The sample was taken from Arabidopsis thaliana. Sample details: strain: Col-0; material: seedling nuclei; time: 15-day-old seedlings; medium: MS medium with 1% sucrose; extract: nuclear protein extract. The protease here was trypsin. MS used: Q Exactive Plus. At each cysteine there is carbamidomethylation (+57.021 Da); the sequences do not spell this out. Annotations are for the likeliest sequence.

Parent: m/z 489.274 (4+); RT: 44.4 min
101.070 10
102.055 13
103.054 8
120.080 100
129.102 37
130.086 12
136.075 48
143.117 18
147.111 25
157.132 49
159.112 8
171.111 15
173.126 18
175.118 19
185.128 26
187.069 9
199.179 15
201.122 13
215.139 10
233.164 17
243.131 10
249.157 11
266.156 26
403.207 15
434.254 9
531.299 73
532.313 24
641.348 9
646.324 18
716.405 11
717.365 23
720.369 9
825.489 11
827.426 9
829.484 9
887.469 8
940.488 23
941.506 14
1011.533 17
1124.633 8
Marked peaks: 102.06 [imm(E)], 129.10 [y1-H2O], 130.09 [y1-NH3], 147.11 [y1], 157.13 [a2], 185.13 [b2], 266.16 [y4 2+], 434.25 [y3], 531.30 [y4], 646.32 [y5], 717.37 [y6], 825.49 [b7], 887.47 [y8], 1124.63 [b10]
Proposed sequence: LALIREELEGLADPMRK
Estimated probability: 99%
Modifications: none | Calculated mass: 1953.0717 Da | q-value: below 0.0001 | Residues whose order the peaks leave open: L1-A2, L3-E7, L8-E9, M15-R16